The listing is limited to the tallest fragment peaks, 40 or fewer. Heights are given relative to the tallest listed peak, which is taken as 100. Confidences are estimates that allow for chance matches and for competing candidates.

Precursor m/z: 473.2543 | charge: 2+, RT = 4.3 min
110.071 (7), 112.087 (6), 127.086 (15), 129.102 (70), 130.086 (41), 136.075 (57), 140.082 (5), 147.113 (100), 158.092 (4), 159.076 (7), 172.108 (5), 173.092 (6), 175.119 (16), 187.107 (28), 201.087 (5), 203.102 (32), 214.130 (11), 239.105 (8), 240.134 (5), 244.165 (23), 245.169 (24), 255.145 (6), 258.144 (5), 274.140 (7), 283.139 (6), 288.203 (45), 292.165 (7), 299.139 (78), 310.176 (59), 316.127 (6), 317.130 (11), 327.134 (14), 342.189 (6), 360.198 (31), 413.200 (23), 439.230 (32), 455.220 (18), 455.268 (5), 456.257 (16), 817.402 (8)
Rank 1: KAELNNEK
Certainty: tentative
Observed mass: 944.494 Da
Peak assignments: y1 147.113, y7 817.402, y1-H2O 129.102, y1-NH3 130.086, y2-H2O 258.144

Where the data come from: The sample comes from Bos taurus. Experimental condition: material: rod outer segment membranes. Enzyme: trypsin. Instrument: Orbitrap Exploris 480; fragmentation: HCD.